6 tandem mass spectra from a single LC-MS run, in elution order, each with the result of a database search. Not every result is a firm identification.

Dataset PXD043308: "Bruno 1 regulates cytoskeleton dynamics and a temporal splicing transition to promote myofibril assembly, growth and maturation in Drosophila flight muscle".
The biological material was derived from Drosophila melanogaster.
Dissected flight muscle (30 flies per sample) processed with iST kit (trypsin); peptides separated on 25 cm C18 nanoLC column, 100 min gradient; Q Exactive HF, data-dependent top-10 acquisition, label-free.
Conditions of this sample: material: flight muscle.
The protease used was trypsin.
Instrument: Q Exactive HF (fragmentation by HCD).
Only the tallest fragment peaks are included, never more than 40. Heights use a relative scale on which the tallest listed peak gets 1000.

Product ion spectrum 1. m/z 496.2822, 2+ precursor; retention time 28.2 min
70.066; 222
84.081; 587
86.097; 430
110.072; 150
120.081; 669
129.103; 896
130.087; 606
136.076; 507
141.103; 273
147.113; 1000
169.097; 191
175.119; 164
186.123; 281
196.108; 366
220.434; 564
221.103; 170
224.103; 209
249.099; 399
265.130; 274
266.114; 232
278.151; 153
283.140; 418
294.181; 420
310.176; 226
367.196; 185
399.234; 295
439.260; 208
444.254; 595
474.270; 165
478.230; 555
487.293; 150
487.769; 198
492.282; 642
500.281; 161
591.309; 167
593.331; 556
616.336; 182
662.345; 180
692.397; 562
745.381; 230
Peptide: NK[Carbamidomethyl]VTPTFK
P(correct): 65%
Next best: [Carbamidomethyl]-NKVTPTFK (confidence 10%)
Annotated peaks for the first candidate:
ion	m/z
immonium P	70.07
immonium K-NH3	84.08
immonium F	120.08
y1-H2O	129.10
y1-NH3	130.09
y1	147.11
b2-NH3	283.14
y2	294.18
b3	399.23
y7++	439.26
y4-H2O	474.27
parent-NH3++	487.77
y4	492.28
b4	500.28
y5	593.33
y6	692.40

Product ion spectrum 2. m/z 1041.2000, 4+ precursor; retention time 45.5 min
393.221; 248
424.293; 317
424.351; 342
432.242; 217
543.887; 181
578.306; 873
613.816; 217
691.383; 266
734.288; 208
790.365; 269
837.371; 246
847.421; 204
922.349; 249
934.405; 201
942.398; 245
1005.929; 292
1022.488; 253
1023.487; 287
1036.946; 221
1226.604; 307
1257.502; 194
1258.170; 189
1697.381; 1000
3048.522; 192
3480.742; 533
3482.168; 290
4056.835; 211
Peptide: AAHLNALAAAGHGAPASHGSYYGGN[Deamidated]GHEDDGQYHAHYDHY picked at isotope +1
P(correct): 55%
Annotated peaks:
ion	m/z
b4	393.22
b6	578.31
b14++	613.82
b7	691.38
y5	734.29
y15++	922.35
y7	942.40

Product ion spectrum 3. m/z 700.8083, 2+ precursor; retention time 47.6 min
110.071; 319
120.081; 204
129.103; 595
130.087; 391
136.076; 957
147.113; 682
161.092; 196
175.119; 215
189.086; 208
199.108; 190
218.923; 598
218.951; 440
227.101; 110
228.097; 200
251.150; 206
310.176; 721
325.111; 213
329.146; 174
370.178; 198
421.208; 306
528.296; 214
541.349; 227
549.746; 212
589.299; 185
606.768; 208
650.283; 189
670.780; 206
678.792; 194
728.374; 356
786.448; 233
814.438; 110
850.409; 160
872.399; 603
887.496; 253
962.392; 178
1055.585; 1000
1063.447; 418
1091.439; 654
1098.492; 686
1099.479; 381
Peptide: TSNPEPWQEYK with a sodium ion in place of a proton (+21.982 Da) (unlocalised)
P(correct): 90%
Annotated peaks:
ion	m/z
y1-H2O	129.10
y1-NH3	130.09
immonium Y	136.08
y1	147.11
a2	161.09
b2	189.09
y2	310.18
y3-H2O	421.21
y8++	549.75
y9++	606.77
y10++	650.28
y6	850.41
b8	962.39
a9	1063.45
b9	1091.44
y8	1098.49

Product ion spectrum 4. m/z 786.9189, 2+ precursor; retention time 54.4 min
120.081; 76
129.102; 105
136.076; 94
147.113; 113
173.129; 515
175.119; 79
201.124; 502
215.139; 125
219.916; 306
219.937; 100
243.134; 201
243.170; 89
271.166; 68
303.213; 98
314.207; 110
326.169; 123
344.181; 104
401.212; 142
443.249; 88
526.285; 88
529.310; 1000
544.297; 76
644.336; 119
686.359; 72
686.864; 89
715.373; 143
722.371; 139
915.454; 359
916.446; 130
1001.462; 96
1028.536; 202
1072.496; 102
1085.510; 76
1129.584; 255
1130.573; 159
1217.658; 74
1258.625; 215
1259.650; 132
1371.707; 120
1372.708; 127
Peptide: TVIETLEAADPERK picked at isotope +1
P(correct): 99%
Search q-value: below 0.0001
Annotated peaks:
ion	m/z
y1-H2O	129.10
y1	147.11
a2	173.13
b2	201.12
int(TL)	215.14
int(IE)	243.13
y2	303.21
b3	314.21
int(IET-H2O)	326.17
int(IET)	344.18
b4	443.25
b5-H2O	526.29
y4	529.31
b5	544.30
y5	644.34
y12++	686.36
y12++ M+1	686.86
y6	715.37
y8	915.45
y9	1028.54
y10	1129.58
y11	1258.63
y12	1371.71
y12 M+1	1372.71

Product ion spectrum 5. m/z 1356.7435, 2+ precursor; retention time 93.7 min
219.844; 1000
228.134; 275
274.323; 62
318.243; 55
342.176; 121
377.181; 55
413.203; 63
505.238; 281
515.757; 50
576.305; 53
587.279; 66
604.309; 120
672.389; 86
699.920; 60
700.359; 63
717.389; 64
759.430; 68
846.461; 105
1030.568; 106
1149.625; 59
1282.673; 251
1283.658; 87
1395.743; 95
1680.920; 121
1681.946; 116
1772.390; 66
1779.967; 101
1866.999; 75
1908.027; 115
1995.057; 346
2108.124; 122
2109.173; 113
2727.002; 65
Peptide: NLNYVISGAVATLIHDAISSPTDVIK picked at isotope +1
P(correct): 99%
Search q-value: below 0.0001
Annotated peaks:
ion	m/z
b2	228.13
b3	342.18
int(NYV)	377.18
int(PTDV)	413.20
b4	505.24
b5-NH3	587.28
b5	604.31
y6	672.39
b6-NH3	700.36
b6	717.39
y7	759.43
y8	846.46
y10	1030.57
y12	1282.67
y13	1395.74
y16	1680.92
y17	1779.97
y19	1908.03
y20	1995.06
y21	2108.12

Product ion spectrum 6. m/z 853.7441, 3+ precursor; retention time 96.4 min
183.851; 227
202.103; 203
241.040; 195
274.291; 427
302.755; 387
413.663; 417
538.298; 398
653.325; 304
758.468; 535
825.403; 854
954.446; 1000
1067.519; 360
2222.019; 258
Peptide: GNAEEIVQEMLNYLETADYSIR picked at isotope +1
P(correct): 60%
Annotated peaks:
ion	m/z
y4	538.30
y5	653.33
y7	825.40
y8	954.45
y9	1067.52